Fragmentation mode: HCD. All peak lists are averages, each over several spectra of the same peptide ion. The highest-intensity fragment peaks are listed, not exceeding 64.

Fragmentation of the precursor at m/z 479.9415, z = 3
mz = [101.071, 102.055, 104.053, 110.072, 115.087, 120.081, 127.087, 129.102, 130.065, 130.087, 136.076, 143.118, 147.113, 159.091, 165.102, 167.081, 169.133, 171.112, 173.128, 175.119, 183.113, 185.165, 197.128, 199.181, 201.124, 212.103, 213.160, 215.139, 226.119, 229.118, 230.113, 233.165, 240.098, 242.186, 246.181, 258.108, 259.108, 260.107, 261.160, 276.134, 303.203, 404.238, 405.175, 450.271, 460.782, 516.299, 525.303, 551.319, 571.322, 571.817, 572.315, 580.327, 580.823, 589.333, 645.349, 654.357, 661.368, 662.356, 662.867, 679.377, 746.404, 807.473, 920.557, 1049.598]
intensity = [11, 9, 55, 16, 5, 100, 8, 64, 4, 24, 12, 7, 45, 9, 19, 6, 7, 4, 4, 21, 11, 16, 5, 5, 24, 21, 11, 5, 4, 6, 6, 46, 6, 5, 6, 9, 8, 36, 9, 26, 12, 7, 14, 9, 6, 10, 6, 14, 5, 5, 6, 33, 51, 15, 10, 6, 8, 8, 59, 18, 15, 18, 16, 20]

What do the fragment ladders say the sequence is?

The precursor, m/z 479.9415 with charge state 3+, has neutral mass 1436.803 Da.

y series, C-terminal end first, starting from the mass of water plus a proton (19.018):
y1 147.113: +128.095 = K
y2 246.181: +99.068 = V
y3 303.203: +57.022 = G
y4 450.271: +147.068 = F
y5 551.319: +101.048 = T
y6 679.377: +128.058 = Q
y7 807.473: +128.096 = K
y8 920.557: +113.084 = L/I
y9 1049.598: +129.041 = E
Going from the last y ion to the whole peptide (MH+): 388.21 = an unread stretch

These singly charged ions give only part of the sequence: <388.21>ELKQTFGVK. I and L are not distinguished.

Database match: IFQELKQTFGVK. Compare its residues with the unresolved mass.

- IFQ: calculated 388.211, observed 388.21
The whole peptide comes to 1436.803 Da, against 1436.803 measured.

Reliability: 99%
Peak labels:
m/z 120.081: imm F
m/z 129.102: y1-H2O
m/z 662.867: y11 2+
m/z 580.823: y10-NH3 2+
m/z 233.165: a2
m/z 147.113: y1
m/z 580.327: y10-H2O 2+
m/z 276.134: int. FQ
m/z 130.087: y1-NH3
m/z 212.103: int. QT-H2O
m/z 1049.598: y9
m/z 679.377: y6
m/z 807.473: y7
m/z 920.557: y8
m/z 589.333: y10 2+
m/z 551.319: y5
m/z 405.175: int. FQE
m/z 303.203: y3
m/z 101.071: imm Q
m/z 516.299: y9-H2O 2+
m/z 258.108: int. QE
m/z 102.055: imm E
m/z 261.160: b2
m/z 450.271: y4
m/z 662.356: y6-NH3
m/z 661.368: y6-H2O
m/z 404.238: y7 2+
m/z 654.357: y11-NH3 2+
m/z 460.782: y8 2+
m/z 246.181: y2
m/z 230.113: int. QT
m/z 240.098: int. QE-H2O
m/z 525.303: y9 2+
m/z 242.186: int. LK